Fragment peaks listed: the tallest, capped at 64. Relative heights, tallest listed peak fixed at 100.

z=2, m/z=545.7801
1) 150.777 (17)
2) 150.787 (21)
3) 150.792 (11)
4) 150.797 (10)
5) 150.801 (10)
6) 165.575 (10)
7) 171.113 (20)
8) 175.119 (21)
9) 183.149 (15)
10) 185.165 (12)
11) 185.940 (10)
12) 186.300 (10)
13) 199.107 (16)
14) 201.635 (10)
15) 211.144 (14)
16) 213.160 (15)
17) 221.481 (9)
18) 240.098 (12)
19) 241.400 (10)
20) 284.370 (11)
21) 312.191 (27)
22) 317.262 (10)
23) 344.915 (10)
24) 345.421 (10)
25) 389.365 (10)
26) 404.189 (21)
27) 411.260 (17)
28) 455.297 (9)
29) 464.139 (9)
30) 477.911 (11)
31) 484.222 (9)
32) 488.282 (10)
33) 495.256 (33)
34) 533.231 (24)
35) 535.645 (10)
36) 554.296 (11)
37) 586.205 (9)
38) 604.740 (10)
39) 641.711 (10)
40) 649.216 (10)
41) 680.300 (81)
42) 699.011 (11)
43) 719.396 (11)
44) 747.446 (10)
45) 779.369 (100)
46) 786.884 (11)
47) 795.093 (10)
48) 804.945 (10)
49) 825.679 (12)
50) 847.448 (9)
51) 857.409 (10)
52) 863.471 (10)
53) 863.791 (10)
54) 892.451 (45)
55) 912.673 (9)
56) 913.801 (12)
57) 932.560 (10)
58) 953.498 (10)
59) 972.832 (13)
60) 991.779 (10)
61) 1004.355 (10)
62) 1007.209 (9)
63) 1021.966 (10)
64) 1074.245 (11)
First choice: TPIVFEGGDR
Posterior probability: 99%
Could also be: -
Mods: none
Formula: C48H75N13O16
Protein: Protein disulfide-isomerase (PDI, O48949)
Protein's organism: Chlamydomonas reinhardtii
Precursor neutral mass: 1089.546 Da
Stretches of unproven order: G7-D9
Assigned peaks:
1) 150.777 (17) [unknown]
2) 150.787 (21) [unknown]
3) 150.792 (11) [unknown]
4) 150.797 (10) [unknown]
5) 150.801 (10) [unknown]
6) 165.575 (10) [unknown]
7) 171.113 (20) [a(2)]
8) 175.119 (21) [y(1)]
9) 183.149 (15) [internal PI-CO]
10) 185.165 (12) [internal IV-CO]
11) 185.940 (10) [unknown]
12) 186.300 (10) [unknown]
13) 199.107 (16) [b(2)]
14) 201.635 (10) [unknown]
15) 211.144 (14) [internal PI]
16) 213.160 (15) [internal IV]
17) 221.481 (9) [unknown]
18) 240.098 (12) [unknown]
19) 241.400 (10) [unknown]
20) 284.370 (11) [unknown]
21) 312.191 (27) [b(3)]
22) 317.262 (10) [unknown]
23) 344.915 (10) [unknown]
24) 345.421 (10) [unknown]
25) 389.365 (10) [unknown]
26) 404.189 (21) [y(4)]
27) 411.260 (17) [b(4)]
28) 455.297 (9) [unknown]
29) 464.139 (9) [unknown]
30) 477.911 (11) [unknown]
31) 484.222 (9) [unknown]
32) 488.282 (10) [unknown]
33) 495.256 (33) [y(9)²⁺]
34) 533.231 (24) [y(5)]
35) 535.645 (10) [unknown]
36) 554.296 (11) [unknown]
37) 586.205 (9) [unknown]
38) 604.740 (10) [unknown]
39) 641.711 (10) [unknown]
40) 649.216 (10) [unknown]
41) 680.300 (81) [y(6)]
42) 699.011 (11) [unknown]
43) 719.396 (11) [unknown]
44) 747.446 (10) [unknown]
45) 779.369 (100) [y(7)]
46) 786.884 (11) [unknown]
47) 795.093 (10) [unknown]
48) 804.945 (10) [unknown]
49) 825.679 (12) [unknown]
50) 847.448 (9) [unknown]
51) 857.409 (10) [unknown]
52) 863.471 (10) [unknown]
53) 863.791 (10) [unknown]
54) 892.451 (45) [y(8)]
55) 912.673 (9) [unknown]
56) 913.801 (12) [unknown]
57) 932.560 (10) [unknown]
58) 953.498 (10) [unknown]
59) 972.832 (13) [unknown]
60) 991.779 (10) [unknown]
61) 1004.355 (10) [unknown]
62) 1007.209 (9) [unknown]
63) 1021.966 (10) [unknown]
64) 1074.245 (11) [unknown]

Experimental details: Source species: Chlamydomonas reinhardtii. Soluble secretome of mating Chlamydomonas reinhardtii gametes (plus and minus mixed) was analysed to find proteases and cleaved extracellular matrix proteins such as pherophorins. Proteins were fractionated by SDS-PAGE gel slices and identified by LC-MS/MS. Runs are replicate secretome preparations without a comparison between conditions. Recorded for this sample: material: soluble secretome of mating gametes; extract: SDS-PAGE gel slice, tryptic digest. Proteins were cut into peptides with trypsin. Spectra were acquired on Orbitrap Fusion.